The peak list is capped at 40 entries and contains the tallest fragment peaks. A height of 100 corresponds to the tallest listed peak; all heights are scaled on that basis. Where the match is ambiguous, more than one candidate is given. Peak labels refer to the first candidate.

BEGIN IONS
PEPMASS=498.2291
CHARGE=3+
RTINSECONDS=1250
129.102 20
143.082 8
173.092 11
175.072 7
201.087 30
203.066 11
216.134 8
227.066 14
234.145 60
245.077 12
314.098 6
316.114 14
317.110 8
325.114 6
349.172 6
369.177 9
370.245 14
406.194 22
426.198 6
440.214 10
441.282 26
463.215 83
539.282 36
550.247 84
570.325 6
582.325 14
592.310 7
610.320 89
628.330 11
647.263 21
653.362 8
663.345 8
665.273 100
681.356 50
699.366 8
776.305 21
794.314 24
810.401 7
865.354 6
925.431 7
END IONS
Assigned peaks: y1-H2O (129.102); internal AA (143.082); internal AE-CO (173.092); internal DS-CO (175.072); internal AE (201.087); internal DS (203.066); y2-H2O (216.134); internal ED-H2O (227.066); y2 (234.145); internal ED (245.077); internal AED (316.114); internal DSGG (317.110); y3 (349.172); b3-H2O (369.177); internal KGLA (370.245); y4 (406.194); b4-H2O (426.198); y5 (463.215); b5-H2O (539.282); y6 (550.247); b6-H2O (610.320); b6 (628.330); y7-H2O (647.263); y7 (665.273); b7-H2O (681.356); b7 (699.366); y8-H2O (776.305); y8 (794.314); b8-H2O (810.401); y9 (865.354); b9-H2O (925.431)
Possible peptides:
#1 EEKGLAAEDSGGDSK (confidence 0.99)
Modifications: none
Formula: C59H97N17O28
Cleavages seen: 8 of 14
From protein: N-alpha-acetyltransferase 10 (NAA10, P41227)
Protein positions: 196-210
Observed mass: 1491.665 Da
Order not shown by the fragments: E1-A6, S14-K15

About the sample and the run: Species: Homo sapiens. Enzymatic digestion was performed using trypsin. How were the ions fragmented? By HCD.